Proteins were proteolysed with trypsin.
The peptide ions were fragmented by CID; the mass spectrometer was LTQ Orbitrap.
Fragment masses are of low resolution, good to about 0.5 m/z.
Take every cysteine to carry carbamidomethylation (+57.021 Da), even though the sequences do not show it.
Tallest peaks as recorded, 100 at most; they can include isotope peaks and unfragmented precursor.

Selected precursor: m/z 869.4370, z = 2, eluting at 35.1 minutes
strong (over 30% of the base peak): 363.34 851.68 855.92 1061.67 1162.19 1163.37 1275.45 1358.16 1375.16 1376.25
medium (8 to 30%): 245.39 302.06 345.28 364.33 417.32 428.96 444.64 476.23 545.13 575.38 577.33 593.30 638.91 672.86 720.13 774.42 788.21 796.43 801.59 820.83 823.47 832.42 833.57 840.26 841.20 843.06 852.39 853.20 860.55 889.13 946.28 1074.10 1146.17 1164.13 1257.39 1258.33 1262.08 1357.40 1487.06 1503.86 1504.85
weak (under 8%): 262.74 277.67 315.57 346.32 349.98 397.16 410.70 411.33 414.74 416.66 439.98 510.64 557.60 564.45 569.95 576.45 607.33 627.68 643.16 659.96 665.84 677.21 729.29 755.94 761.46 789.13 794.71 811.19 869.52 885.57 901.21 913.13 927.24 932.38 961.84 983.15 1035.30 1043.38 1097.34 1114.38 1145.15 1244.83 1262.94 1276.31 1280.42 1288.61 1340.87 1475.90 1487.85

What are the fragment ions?
1275.45 y12
1162.19 y11
1061.67 y10
363.34 y3
946.28 y9 or b9-NH3
476.23 y4
575.38 y5
860.55 prec-H2O^2
774.42 b7-H2O
832.42 y8
364.33 y3 isotope
1276.31 y12 isotope
1043.38 y10-H2O
677.21 b6
576.45 y5 isotope
349.98 b3
416.66 y8^2

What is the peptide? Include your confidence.
1. FDSILTDNGAEVIESK, probability 0.99

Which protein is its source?
Small ribosomal subunit protein bS6 (rpsF, A0A2T5IIK8), residues 26 to 41.

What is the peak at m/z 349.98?
The peak at m/z 349.98 is the ion b3, which here means the first 3 residues (FDS), charge 1+.

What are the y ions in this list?
y3, y4, y5, y8, y10, y11 and y12.